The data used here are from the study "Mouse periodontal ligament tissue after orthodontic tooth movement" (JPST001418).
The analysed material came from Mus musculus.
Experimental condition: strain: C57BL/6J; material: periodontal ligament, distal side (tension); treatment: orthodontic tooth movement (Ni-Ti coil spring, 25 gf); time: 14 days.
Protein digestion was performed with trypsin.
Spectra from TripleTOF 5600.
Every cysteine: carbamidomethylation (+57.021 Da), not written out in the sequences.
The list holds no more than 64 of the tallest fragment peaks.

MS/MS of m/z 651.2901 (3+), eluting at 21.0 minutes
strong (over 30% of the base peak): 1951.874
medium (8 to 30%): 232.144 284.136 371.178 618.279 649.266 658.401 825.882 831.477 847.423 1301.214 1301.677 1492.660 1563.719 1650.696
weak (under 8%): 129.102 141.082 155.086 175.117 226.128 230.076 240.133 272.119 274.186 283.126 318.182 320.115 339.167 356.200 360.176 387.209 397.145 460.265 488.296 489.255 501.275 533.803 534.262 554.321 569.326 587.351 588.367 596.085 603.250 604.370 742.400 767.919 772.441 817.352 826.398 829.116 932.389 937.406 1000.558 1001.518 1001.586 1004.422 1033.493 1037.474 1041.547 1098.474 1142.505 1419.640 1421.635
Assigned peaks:
  175.117 y1 +R
  232.144 y2 +G
  360.176 y6++
  1098.474 y9 +TYD
  618.279 y10++ +H
  1421.635 y11 +W
  1492.660 y12 +A
  1563.719 y13 +A
  1650.696 y14 +S
  825.882 y14++
  817.352 y7-NH3
  937.406 b9-H2O
  1951.874 parent
Suggested sequence: DSVSAAWHTYDTDRDGR
Conf.: very strong, 99%
Modifications: none; Chemical formula: C81H118N26O31; Explained intensity: 39%; Bond coverage: 9 of 16; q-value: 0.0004; Precursor neutral mass: 1950.848 Da